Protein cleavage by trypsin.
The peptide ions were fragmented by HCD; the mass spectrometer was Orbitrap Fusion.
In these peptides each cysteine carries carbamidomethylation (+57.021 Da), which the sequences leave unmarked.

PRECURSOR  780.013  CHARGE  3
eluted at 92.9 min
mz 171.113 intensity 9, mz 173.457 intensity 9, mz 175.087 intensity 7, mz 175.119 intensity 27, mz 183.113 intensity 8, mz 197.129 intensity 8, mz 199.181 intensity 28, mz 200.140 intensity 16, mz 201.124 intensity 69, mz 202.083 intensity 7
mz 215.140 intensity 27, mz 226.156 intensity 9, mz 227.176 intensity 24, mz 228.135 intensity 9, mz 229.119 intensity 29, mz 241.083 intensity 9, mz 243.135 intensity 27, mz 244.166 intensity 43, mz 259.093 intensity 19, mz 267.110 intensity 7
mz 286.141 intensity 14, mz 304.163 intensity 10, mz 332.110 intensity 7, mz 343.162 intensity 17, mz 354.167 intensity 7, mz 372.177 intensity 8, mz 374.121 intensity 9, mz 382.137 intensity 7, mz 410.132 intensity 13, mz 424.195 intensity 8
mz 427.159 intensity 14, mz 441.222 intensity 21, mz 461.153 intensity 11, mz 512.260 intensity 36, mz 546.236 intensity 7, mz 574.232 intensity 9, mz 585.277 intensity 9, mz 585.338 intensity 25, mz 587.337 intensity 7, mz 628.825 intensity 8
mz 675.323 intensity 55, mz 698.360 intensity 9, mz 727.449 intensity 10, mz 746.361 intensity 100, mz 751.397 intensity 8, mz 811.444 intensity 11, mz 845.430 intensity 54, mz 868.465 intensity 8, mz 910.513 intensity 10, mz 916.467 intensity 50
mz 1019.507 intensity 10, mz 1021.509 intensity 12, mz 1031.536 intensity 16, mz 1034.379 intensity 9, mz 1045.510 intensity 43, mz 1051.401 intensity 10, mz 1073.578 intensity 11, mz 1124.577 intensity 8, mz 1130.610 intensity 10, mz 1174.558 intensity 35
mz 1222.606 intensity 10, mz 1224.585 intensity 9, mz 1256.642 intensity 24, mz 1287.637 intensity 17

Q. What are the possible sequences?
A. AGSNNFSDEELEEAVAYAHER
Posterior probability: 99%
Lower-ranked matches: nothing close

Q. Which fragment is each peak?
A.
746.361  y6
675.323  y5
845.430  y7
916.467  y8
1045.510  y9
512.260  y4
1174.558  y10
243.135  internal-EL
215.140  internal-EL-CO
175.119  y1
441.222  y3
259.093  internal-EE
1287.637  y11
427.159  b5-NH3
461.153  internal-SDEE
1051.401  b10
304.163  y2
574.232  b6-NH3
171.113  internal-AV
241.083  internal-EE-H2O
374.121  internal-DEE
1034.379  b10-NH3
424.195  y3-NH3
372.177  internal-EEL
332.110  internal-SDE
267.110  internal-HE
354.167  internal-EEL-H2O
202.083  internal-SN

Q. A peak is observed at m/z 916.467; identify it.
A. Peak at m/z 916.467, assigned y8: the last 8 residues (AVAYAHER), charge 1+.